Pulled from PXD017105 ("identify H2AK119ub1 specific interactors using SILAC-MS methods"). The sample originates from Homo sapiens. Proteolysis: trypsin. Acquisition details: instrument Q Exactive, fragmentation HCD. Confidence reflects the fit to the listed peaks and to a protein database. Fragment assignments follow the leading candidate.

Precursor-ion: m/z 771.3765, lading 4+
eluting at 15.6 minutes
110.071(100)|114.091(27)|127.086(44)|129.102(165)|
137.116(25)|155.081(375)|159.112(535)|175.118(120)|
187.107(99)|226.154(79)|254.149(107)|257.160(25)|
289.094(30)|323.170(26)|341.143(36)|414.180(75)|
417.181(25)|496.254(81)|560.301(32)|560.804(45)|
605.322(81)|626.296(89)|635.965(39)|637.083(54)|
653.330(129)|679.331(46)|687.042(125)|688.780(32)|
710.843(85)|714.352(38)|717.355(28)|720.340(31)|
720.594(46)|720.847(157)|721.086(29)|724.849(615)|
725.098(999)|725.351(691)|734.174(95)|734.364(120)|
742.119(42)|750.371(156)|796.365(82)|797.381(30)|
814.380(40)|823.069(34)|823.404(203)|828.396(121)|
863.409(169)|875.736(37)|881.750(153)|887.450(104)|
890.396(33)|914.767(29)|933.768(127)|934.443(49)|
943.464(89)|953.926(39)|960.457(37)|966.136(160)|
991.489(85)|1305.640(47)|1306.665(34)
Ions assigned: y1 at 175.118 | y5 at 605.322 | y6 at 734.364 | y7 at 863.409 | y8 at 991.489 | y8++ at 496.254 | y9++ at 560.301 | y11 at 1305.640 | y11++ at 653.330 | y12++ at 710.843 | y14++ at 823.404 | y15++ at 887.450 | y22+++ at 828.396 | y23+++ at 881.750 | y24+++ at 914.767 | y25+++ at 933.768 | y26+++ at 966.136 | y26++++ at 724.849 | b2 at 187.107 | y6-NH3 at 717.355 | b4-H2O at 323.170 | a2 at 159.112 | int VPG at 254.149 | int C(+57.02)GA at 289.094 | int PQN(+0.98) at 341.143 | int PGVC(+57.02) at 414.180 | imm H at 110.071 | y9++ 13C at 560.804 | y26++++ 13C at 725.098 | y26++++ 13C2 at 725.351
Likeliest peptide: SVPGVC(+57.02)GASQTHQKPQN(+0.98)GEKKEESLTER 0.98
Error: -0.5 ppm
Matched intensity: 70%
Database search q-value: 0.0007
Species: Homo sapiens
Measured neutral mass: 3081.477 Da
Order not shown by the fragments: S1-V2, G7-Q13, P15-Q16, G18-E19, S24-E27